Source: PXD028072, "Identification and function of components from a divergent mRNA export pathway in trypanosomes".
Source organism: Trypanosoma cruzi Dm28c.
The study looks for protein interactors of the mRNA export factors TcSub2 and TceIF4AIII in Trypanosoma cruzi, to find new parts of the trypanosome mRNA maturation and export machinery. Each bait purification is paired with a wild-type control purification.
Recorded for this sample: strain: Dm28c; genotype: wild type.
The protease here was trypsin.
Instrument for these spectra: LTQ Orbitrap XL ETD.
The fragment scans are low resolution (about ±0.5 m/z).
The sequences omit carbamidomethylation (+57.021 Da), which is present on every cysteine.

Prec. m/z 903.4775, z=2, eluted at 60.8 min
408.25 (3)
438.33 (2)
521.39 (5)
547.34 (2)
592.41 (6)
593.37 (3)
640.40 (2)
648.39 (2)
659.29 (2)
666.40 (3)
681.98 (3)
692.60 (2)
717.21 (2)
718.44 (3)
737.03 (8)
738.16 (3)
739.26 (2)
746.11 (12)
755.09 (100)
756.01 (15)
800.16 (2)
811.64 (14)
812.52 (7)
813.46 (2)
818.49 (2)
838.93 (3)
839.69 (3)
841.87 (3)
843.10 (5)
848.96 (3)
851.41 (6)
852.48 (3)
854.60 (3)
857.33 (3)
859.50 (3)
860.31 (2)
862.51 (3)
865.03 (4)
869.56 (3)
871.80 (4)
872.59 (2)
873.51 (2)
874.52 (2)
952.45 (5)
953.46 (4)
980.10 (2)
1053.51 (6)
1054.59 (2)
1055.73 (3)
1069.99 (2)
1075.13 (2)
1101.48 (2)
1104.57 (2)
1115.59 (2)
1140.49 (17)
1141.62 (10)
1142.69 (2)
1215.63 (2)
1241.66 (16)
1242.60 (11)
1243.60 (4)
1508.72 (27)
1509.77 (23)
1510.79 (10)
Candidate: PSIPGLTSTTCVALNFK
Match probability: 0.99
Lower-ranked matches: none found
Modifications: only the fixed ones | Chemical formula: C80H132N20O25S | Precursor error: +0.6 ppm | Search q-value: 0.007 | Peptide ends: one end was not made by the enzyme | Order not fixed by the main ion series: P1-S2, P4-L6, N15-K17
Assignments:
- 408.25: y3
- 521.39: y4
- 592.41: y5
- 851.41: y7
- 952.45: y8
- 1053.51: y9
- 1140.49: y10
- 1241.66: y11
- 1508.72: y14
- 755.09: y14^2
- 811.64: y15^2
- 666.40: b7
- 1115.59: b11
- 746.11: y14-H2O^2
- 547.34: b6-H2O
- 648.39: b7-H2O
- 593.37: y5+i
- 852.48: y7+i
- 953.46: y8+i
- 1054.59: y9+i
- 1141.62: y10+i
- 1242.60: y11+i
- 1509.77: y14+i